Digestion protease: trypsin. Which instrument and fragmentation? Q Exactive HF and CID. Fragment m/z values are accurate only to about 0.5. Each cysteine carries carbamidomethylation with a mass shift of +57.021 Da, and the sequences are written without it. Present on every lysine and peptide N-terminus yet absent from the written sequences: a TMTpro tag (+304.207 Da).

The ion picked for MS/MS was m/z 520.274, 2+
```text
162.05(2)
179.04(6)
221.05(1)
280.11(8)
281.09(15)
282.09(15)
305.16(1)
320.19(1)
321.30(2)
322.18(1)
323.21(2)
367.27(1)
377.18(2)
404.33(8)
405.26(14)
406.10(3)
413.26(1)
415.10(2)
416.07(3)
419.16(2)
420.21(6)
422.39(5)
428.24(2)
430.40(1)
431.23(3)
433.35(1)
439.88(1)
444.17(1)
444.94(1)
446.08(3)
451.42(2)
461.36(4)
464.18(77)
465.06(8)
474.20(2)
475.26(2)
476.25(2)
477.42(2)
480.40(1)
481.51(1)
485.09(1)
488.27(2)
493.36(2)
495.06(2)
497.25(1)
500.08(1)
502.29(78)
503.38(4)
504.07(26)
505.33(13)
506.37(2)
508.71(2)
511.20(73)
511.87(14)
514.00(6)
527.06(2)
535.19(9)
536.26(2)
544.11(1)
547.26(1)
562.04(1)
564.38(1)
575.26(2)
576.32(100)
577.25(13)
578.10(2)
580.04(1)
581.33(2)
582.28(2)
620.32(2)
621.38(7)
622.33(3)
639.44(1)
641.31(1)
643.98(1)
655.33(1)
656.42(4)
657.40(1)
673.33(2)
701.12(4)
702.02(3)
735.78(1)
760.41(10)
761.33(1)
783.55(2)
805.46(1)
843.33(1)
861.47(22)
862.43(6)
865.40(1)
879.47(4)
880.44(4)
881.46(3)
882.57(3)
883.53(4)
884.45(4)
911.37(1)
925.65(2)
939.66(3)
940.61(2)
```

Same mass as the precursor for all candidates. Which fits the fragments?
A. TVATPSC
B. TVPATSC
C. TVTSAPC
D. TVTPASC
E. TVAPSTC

E

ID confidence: confident, 99%
Peak labels:
179.04  y1
280.11  y2
446.08  y4-H2O
464.18  y4
465.06  y4 iso1
505.33  b2
506.37  b2 iso1
511.20  prec-H2O^2+
535.19  y5
536.26  y5 iso1
576.32  b3
577.25  b3 iso1
673.33  b4
760.41  b5
761.33  b5 iso1
861.47  b6
862.43  b6 iso1